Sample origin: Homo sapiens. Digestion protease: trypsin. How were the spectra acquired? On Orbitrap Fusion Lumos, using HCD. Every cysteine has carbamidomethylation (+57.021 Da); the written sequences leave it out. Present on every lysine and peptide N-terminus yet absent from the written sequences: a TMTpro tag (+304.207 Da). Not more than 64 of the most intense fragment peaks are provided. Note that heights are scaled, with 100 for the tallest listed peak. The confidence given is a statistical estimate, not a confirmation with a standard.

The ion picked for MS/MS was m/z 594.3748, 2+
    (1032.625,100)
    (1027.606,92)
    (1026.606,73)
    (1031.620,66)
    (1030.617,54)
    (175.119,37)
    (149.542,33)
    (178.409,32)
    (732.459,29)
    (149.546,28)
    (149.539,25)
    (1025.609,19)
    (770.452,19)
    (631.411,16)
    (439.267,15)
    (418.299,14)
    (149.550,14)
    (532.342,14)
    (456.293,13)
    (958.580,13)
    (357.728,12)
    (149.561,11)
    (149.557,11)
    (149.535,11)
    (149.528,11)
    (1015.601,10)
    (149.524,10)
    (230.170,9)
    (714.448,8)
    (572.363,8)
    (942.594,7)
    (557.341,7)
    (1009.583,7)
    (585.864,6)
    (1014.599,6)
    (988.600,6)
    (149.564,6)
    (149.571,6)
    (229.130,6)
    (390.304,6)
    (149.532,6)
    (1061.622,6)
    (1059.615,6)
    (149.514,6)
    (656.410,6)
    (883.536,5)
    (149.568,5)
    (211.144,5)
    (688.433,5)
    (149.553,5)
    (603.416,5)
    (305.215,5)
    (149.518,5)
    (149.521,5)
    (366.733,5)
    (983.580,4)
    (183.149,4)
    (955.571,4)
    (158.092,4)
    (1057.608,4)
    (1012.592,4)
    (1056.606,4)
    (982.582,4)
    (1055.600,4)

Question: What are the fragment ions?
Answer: 175.119 [y1], 732.459 [b4], 770.452 [y7], 631.411 [b3], 439.267 [y4-NH3], 418.299 [b1], 532.342 [b2], 456.293 [y4], 714.448 [b4-H2O], 942.594 [b6], 557.341 [y5], 585.864 [precursor-NH3²⁺], 229.130 [y2-NH3], 390.304 [a1], 656.410 [y6], 603.416 [a3], 305.215 [intact tag], 158.092 [y1-NH3]

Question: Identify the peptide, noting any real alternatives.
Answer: LNVTPLAR (confidence 0.99)

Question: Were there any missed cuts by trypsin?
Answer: No missed sites.

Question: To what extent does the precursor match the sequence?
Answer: Against the calculated m/z of 594.3752, the error is -0.7 ppm.

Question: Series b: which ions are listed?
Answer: b1, b2, b3, b4 and b6.

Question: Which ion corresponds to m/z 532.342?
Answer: Identity of m/z 532.342: b2 - the first 2 residues (LN), charge 1+.